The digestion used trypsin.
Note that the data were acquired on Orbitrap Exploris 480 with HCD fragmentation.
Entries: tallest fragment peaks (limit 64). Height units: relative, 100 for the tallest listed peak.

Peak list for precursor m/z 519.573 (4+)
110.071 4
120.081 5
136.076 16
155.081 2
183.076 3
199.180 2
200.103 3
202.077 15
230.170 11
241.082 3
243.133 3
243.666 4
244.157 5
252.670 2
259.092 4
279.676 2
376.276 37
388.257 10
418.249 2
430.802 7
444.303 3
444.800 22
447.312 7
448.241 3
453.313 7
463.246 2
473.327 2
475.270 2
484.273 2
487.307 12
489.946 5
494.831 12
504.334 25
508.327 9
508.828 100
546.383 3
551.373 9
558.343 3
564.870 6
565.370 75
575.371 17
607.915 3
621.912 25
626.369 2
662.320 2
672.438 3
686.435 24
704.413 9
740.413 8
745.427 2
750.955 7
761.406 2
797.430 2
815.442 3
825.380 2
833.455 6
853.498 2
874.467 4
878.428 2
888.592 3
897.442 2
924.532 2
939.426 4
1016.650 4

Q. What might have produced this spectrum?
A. [TMT6plex]-K[TMT6plex]TSIQLLEEAQK[TMT6plex] (confident)

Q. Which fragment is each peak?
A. 200.103: internal AQ, 230.170: intact tag, 241.082: internal EE-H2O, 243.133: internal LE, 244.157: y2-NH3^2+, 252.670: y2^2+, 259.092: internal EE, 279.676: y3-NH3^2+, 376.276: y1, 388.257: b3^2+, 444.800: b4^2+, 484.273: internal QLLE, 487.307: y2-NH3, 504.334: y2, 508.828: b5^2+, 558.343: y3-NH3, 565.370: b6^2+, 575.371: y3, 621.912: b7^2+, 686.435: b8^2+, 704.413: y4, 750.955: b9^2+, 815.442: y5-H2O, 833.455: y5, 888.592: b4, 1016.650: b5

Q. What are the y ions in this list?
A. y1, y2, y3, y4 and y5.

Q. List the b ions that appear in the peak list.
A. b3, b4, b5, b6, b7, b8 and b9.